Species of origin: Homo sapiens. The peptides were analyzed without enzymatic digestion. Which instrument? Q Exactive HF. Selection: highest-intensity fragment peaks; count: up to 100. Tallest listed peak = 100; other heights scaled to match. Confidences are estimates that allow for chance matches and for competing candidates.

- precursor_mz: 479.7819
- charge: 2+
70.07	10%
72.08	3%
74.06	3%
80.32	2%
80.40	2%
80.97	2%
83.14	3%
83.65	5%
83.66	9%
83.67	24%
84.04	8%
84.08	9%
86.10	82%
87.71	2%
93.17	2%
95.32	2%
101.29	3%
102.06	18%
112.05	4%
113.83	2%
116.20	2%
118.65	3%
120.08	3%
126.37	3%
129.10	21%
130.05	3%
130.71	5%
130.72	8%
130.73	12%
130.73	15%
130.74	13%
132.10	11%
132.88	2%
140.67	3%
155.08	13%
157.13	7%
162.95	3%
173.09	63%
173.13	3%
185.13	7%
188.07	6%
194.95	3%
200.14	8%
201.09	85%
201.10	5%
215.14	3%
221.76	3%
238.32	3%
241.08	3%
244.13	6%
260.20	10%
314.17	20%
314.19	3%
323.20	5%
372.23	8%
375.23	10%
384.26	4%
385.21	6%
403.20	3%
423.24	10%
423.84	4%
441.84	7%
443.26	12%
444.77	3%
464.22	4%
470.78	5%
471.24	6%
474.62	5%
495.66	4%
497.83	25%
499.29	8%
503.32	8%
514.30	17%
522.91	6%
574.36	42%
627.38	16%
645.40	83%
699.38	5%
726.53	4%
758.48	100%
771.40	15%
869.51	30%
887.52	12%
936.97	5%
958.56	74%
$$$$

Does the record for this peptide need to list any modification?
No, nothing to report.

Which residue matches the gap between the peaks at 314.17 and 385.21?
Subtraction gives 71.04, which matches the residue mass of alanine (A) (71.04).

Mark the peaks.
y1 +L at 132.10, y2 +K at 260.20, y3 +D at 375.23, y4 +K at 503.32, y5 +A at 574.36, y6 +A at 645.40, y6 2+ at 323.20, y7 +I at 758.48, y8 +E at 887.52, b2 +AE at 201.09, b3 +I at 314.17, b4 +A at 385.21, b7 +AKD at 699.38, y6-H2O at 627.38, y6-H2O 2+ at 314.19, y8-H2O at 869.51, a2 at 173.09, prec-H2O 2+ at 470.78, prec at 958.56, internal IA-CO at 157.13, internal IA at 185.13, internal AK at 200.14, internal KD at 244.13, internal KDK at 372.23, internal IAAK at 384.26, internal AKDK at 443.26, imm. E-H2O at 84.04, imm. K-NH3 at 84.08, imm. L/I at 86.10, imm. E at 102.06

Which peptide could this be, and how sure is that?
AEIAAKDKL
Confidence in the match: confident, 99%

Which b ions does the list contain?
b2, b3, b4 and b7.

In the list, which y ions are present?
y1, y2, y3, y4, y5, y6, y7 and y8.

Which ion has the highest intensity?
m/z 758.48: y7, the last 7 residues (IAAKDKL), charge 1+.